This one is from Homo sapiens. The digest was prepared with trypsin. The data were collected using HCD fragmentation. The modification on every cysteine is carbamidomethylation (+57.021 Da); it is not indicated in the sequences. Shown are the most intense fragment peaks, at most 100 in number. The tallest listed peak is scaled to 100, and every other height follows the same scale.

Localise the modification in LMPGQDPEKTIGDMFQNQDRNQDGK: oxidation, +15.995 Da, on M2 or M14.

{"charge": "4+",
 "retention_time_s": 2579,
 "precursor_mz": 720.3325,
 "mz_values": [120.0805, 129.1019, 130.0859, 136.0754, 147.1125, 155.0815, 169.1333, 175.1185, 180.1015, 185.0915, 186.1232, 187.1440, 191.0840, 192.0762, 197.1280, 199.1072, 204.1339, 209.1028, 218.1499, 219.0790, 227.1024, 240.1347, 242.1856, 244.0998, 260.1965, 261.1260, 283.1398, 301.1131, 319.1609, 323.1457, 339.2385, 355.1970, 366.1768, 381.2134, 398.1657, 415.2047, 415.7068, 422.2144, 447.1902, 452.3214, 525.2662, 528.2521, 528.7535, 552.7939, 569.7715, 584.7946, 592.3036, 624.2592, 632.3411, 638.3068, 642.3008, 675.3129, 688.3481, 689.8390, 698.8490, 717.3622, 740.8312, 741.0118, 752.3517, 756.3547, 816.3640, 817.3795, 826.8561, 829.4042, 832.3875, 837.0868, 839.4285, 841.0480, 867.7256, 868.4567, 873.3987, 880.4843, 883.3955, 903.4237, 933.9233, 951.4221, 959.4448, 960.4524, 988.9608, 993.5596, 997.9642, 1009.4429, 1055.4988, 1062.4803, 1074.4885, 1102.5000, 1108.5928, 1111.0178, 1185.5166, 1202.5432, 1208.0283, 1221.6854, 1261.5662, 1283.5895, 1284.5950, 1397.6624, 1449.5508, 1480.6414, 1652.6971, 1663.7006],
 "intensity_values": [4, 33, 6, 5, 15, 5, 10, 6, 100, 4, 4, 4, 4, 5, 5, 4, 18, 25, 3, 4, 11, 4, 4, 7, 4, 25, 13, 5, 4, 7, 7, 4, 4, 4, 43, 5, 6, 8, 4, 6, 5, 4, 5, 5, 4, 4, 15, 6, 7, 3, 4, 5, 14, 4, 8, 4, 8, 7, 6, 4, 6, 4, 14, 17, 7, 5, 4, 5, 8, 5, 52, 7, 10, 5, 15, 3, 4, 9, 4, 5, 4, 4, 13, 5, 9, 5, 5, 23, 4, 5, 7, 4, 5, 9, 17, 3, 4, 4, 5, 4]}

The site turns out to be M2: LM[Oxidation]PGQDPEKTIGDMFQNQDRNQDGK. What is seen for b2 at 261.1260, y23^3+ at 873.3987 and y19^2+ at 1111.0178 fits M2 and does not fit M14.

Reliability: 99%
Interpreted peaks: 147.1125: y1, 204.1339: y2, 319.1609: y3, 717.3622: y6, 832.3875: y7, 960.4524: y8, 1074.4885: y9, 1202.5432: y10, 675.3129: y11^2+, 1480.6414: y12, 740.8312: y12^2+, 1652.6971: y14, 826.8561: y14^2+, 883.3955: y15^2+, 933.9233: y16^2+, 997.9642: y17^2+, 1062.4803: y18^2+, 1111.0178: y19^2+, 741.0118: y19^3+, 841.0480: y22^3+, 873.3987: y23^3+, 261.1260: b2, 415.2047: b4, 129.1019: y1-H2O, 130.0859: y1-NH3, 186.1232: y2-H2O, 1185.5166: y10-NH3, 988.9608: y17-H2O^2+, 1102.5000: y19-NH3^2+, 197.1280: b2-CH4SO, 951.4221: b17-NH3^2+, 1208.0283: b21-NH3^2+, 283.1398: internal PGQ, 301.1131: internal GQD, 355.1970: internal PEK, 398.1657: internal PGQD, 624.2592: internal PGQDPE, 120.0805: Imm-F